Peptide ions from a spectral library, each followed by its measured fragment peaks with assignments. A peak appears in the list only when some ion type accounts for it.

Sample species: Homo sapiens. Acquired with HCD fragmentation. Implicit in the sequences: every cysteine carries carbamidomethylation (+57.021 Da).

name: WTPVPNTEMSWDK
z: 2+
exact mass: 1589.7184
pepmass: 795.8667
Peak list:
129.103 <121> [y1-H2O]
130.087 <55> [y1-NH3]
147.113 <111> [y1]
159.092 <287> [W immonium]
260.140 <216> [a2]
270.124 <165> [b2-H2O]
288.135 <317> [b2]
313.151 <57> [int. PNT]
367.176 <55> [b3-H2O]
442.191 <64> [int. PNTE]
448.220 <58> [y3]
535.253 <161> [y4]
573.236 <50> [int. PNTEM]
666.294 <122> [y5]
896.385 <168> [y7]
1010.428 <51> [y8]
1107.480 <1000> [y9]
$$$$
ID confidence: 0.99

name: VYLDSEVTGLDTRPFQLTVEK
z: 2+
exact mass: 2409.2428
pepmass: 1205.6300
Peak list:
129.103 <101> [y1-H2O]
136.076 <216> [Y immonium]
147.113 <129> [y1]
235.145 <366> [a2]
258.146 <265> [y2-H2O]
263.140 <503> [b2]
276.156 <292> [y2]
316.152 <136> [int. LDS]
375.225 <225> [y3]
392.182 <190> [int. YLD]
431.178 <105> [int. DSEV]
476.273 <298> [y4]
491.251 <165> [b4]
589.357 <159> [y5]
689.315 <196> [b6-H2O]
707.326 <345> [b6]
806.394 <208> [b7]
889.432 <104> [b8-H2O]
907.439 <107> [b8]
960.510 <587> [y17 2+]
1018.030 <159> [y18 2+]
1074.565 <261> [y19 2+]
1077.546 <95> [b10]
1156.099 <91> [y20 2+]
1192.583 <153> [b11]
1196.632 <305> [parent-H2O 2+]
1218.688 <1000> [y10]
1333.716 <287> [y11]
1449.725 <255> [b13]
1503.823 <424> [y13]
1604.870 <575> [y14]
1703.939 <192> [y15]
1935.005 <110> [b17]
2036.052 <164> [b18]
2135.120 <91> [b19]
$$$$
ID confidence: 0.99